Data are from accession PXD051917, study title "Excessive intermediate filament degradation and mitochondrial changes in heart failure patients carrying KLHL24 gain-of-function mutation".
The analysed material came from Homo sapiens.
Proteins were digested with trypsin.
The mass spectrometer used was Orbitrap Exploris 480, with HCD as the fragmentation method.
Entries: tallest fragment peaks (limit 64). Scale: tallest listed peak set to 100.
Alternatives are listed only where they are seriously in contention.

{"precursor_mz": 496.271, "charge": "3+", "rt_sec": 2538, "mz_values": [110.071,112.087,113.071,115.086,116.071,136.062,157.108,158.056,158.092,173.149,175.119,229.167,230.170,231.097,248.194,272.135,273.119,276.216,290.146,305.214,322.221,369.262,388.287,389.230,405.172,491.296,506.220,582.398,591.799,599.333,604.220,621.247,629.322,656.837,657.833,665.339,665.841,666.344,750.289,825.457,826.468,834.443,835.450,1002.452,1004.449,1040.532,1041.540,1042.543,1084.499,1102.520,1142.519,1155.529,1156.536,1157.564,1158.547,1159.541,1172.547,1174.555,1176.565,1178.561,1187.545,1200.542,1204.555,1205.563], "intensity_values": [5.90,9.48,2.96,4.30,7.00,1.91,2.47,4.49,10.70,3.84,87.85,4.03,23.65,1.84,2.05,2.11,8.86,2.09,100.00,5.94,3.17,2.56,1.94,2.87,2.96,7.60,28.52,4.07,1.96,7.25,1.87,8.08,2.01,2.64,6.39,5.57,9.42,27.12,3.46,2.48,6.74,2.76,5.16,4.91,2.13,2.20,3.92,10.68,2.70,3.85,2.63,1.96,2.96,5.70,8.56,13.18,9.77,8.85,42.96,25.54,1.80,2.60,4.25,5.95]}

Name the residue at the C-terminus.
R, arginine.

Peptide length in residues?
7 residues.

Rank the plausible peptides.
[TMTpro]-K[TMTpro]EDTDDR (near certain)

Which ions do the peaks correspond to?
mz,ion
112.087,imm(R-NH3)
157.108,y(1)-H2O
158.092,y(1)-NH3
175.119,y(1)
272.135,y(2)-H2O
273.119,y(2)-NH3
290.146,y(2)
305.214,intact tag
369.262,b(1)^2
405.172,y(3)
491.296,b(3)^2
506.220,y(4)
599.333,b(5)^2
604.220,y(5)-NH3
621.247,y(5)
750.289,y(6)

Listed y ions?
y1, y2, y3, y4, y5 and y6.

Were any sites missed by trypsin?
The chain stayed uncut after K1, which makes 1.